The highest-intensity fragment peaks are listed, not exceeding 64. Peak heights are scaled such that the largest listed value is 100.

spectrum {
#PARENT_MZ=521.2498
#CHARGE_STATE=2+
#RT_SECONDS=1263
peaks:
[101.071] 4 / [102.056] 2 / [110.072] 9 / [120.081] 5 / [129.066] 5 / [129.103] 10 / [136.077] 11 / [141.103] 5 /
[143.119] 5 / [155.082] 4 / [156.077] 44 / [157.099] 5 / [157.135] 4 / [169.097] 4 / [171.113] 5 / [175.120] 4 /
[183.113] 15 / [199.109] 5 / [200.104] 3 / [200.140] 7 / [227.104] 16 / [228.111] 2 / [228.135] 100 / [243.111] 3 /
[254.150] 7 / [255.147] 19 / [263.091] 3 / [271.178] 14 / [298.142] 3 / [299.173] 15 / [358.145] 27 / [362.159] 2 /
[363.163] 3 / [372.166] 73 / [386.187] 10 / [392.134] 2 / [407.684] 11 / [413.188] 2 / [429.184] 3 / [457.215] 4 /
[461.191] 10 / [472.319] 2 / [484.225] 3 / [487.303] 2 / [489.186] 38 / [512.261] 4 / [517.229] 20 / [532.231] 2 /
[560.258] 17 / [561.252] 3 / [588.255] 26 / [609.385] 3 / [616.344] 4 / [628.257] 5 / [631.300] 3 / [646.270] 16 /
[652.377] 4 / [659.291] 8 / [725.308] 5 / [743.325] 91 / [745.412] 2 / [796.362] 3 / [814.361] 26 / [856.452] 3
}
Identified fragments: b(3) = 228.135, y(6) = 743.325, y(6)++ = 372.166, y(1) = 156.077, PEMM internal = 489.186, PEM internal = 358.145, PEMMV internal = 588.255, y(7) = 814.361, y(4) = 517.229, y(2) = 255.147, y(5) = 646.270, PE internal = 227.104, b(4) = 299.173, a(4) = 271.178, y(7)++ = 407.684, y(3) = 386.187, GV-CO internal = 129.103, imm. H = 110.072, a(3) = 200.140, AP-CO internal = 141.103, y(6)-H2O = 725.308, VA-CO internal = 143.119, y(5)-H2O = 628.257, VA internal = 171.113, PE-CO internal = 199.109, b(2) = 129.066, GV internal = 157.099, a(2) = 101.071, AP internal = 169.097, y(8)++ = 457.215, APE internal = 298.142, APEM internal = 429.184, y(6)-H2O++ = 363.163, MM internal = 263.091, MMV internal = 362.159, EMM internal = 392.134, imm. E = 102.056
Leading candidate: AGVAPEMMVH 99%
Chemical formula: C44H72N12O13S2
Monoisotopic mass: 1040.4783 Da
Mass error: +6.5 ppm
Share of listed intensity explained: 83%
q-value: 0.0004
Source protein: Dihydroxy-acid dehydratase (ilvD, A0A6N7INU7)
Position in protein: 390-399
Cleavage: one end was not made by the enzyme

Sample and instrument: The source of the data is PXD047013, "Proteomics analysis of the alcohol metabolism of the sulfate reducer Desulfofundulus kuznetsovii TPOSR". The analysed material came from Desulfofundulus sp. TPOSR. Conditions of this sample: strain: TPOSR (DSM 110707); genome: GCF_011393055.1; material: cells; treatment: methanol (20 mM) as electron donor; time: mid-exponential phase. The sample was digested using trypsin. Instrument: Orbitrap Exploris 480, HCD.